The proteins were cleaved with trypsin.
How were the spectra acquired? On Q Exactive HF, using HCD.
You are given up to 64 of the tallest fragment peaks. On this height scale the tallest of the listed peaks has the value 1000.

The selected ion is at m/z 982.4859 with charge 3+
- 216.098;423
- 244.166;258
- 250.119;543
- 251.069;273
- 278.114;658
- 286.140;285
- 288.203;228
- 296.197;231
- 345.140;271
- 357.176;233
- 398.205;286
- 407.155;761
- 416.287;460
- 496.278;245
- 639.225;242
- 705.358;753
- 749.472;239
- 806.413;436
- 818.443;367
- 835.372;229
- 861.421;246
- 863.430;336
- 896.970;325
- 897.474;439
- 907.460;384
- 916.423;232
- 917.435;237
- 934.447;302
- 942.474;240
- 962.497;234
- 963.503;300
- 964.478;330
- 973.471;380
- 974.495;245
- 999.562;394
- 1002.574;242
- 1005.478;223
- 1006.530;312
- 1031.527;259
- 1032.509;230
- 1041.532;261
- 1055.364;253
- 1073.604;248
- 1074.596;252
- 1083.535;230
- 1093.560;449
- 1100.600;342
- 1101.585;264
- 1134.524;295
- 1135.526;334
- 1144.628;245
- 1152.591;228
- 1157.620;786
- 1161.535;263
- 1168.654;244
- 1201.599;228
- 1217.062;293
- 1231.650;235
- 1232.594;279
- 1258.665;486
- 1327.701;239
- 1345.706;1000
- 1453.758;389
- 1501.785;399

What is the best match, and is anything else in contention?
NYEMTPVVAEFYGVSTGTSYYAVAVVK [highly likely, 90%]

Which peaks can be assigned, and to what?
250.119 a2; 278.114 b2; 296.197 internal-PVV; 407.155 b3; 416.287 y4; 496.278 internal-PVVAE; 835.372 b7; 897.474 y17-18^2; 916.423 b8-18; 934.447 b8; 999.562 y9; 1005.478 b9; 1100.600 y10; 1134.524 b10; 1135.526 b10 iso1; 1157.620 y11; 1258.665 y12; 1327.701 y13-18; 1345.706 y13; 1501.785 y15

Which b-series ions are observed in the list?
b2, b3, b7, b8, b9 and b10.

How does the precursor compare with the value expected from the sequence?
Referenced to the computed m/z of 982.4808, the error is +5.2 ppm.